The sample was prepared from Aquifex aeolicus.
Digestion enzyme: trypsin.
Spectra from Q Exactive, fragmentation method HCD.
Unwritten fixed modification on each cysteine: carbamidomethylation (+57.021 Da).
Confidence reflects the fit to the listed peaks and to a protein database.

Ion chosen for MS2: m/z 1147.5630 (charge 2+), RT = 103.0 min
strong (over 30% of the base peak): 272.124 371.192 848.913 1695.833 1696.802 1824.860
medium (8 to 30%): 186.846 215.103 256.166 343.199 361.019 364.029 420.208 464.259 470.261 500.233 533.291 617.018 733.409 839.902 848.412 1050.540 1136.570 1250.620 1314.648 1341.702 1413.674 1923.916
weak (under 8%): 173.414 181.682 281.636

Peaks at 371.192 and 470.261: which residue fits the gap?
The spacing of 99.069 matches valine (V), whose residue mass is 99.068.

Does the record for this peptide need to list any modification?
No, none to report.

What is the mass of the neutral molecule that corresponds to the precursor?
Using (m/z − 1.00728) × 2, the mass is 2293.111 Da.

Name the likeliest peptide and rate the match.
DVGVVEPANYNSSTQTVISGEK - 99%

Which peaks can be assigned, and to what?
215.103 b2
256.166 int(VGV)
272.124 b3
343.199 a4
371.192 b4
420.208 y4
470.261 b5
533.291 y5
733.409 y7
839.902 y16-NH3^2+
848.412 y16^2+
848.913 y16^2+ iso1
1136.570 y11
1250.620 y12
1413.674 y13
1695.833 y16
1824.860 y17
1923.916 y18

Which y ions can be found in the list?
y4, y5, y7, y11, y12, y13, y16, y17 and y18.

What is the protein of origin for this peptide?
Malonyl CoA-acyl carrier protein transacylase (fabD, O67041), residues 168 to 189.

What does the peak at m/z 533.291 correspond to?
m/z 533.291: y5, the last 5 residues (ISGEK), charge 1+.